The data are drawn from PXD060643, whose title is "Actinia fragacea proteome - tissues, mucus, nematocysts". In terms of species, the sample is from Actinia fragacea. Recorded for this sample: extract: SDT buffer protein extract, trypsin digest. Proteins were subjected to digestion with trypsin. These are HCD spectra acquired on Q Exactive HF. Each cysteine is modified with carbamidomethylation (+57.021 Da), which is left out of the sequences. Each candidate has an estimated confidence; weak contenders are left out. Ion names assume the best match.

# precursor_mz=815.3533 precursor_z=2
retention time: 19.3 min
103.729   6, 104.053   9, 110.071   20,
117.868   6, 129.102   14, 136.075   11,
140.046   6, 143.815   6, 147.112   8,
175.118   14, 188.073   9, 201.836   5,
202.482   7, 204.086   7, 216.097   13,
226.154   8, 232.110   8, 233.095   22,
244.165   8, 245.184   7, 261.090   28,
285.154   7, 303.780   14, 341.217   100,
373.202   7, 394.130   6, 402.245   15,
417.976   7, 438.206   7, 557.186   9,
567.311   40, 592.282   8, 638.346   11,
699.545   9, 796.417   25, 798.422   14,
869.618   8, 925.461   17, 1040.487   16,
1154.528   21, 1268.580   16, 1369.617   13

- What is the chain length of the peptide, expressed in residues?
  15 residues long.

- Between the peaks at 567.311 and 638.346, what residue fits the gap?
  Gap: 71.035 | Match: alanine (A) | Residue mass: 71.037

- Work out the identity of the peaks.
  104.053 -> Imm-M; 129.102 -> y1-H2O; 147.112 -> y1; 216.097 -> int TN; 226.154 -> y2-H2O; 233.095 -> a2; 244.165 -> y2; 261.090 -> b2; 341.217 -> y3; 567.311 -> y5; 638.346 -> y6; 796.417 -> y8; 925.461 -> y9; 1040.487 -> y10; 1154.528 -> y11; 1268.580 -> y12; 1369.617 -> y13

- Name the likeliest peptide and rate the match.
  1. METNNDESAAPEPPK (confidence 99%)

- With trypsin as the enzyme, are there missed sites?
  None.

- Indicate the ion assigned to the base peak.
  m/z 341.217 = y3; the last 3 residues (PPK), charge 1+.